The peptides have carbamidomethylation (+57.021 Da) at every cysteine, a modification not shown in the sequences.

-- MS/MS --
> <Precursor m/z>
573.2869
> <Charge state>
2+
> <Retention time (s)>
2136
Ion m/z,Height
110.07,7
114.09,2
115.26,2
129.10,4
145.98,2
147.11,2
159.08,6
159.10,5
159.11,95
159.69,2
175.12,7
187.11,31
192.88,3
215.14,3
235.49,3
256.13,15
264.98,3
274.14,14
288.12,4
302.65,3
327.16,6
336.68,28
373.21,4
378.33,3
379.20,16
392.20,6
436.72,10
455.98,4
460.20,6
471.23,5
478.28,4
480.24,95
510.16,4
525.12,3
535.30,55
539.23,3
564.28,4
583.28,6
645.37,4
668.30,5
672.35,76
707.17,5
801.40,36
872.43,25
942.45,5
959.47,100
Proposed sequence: SVSAEHGVGFR
How sure: very strong
Modifications: none
Calculated monoisotopic mass: 1144.5625 Da
Mass error: -2.9 ppm
Cleavages seen: 8 of 10
Protein's organism: Homo sapiens
Observed mass: 1144.559 Da
Order taken from the database: S1-V2, G9-F10
Explained peaks: {"imm(H)": 110.07, "int SA": 159.08, "a(2)": 159.11, "y(1)": 175.12, "b(2)": 187.11, "b(3)-H2O": 256.13, "b(3)": 274.14, "int SAE": 288.12, "b(4)-H2O": 327.16, "y(6)^2": 336.68, "y(3)": 379.20, "y(7)-H2O^2": 392.20, "y(8)^2": 436.72, "y(9)-H2O^2": 471.23, "y(4)": 478.28, "y(9)^2": 480.24, "y(5)": 535.30, "precursor-H2O^2": 564.28, "b(7)": 668.30, "y(6)": 672.35, "y(7)": 801.40, "y(8)": 872.43, "y(9)": 959.47}

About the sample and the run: The sample is from Homo sapiens. Dissociation method: HCD.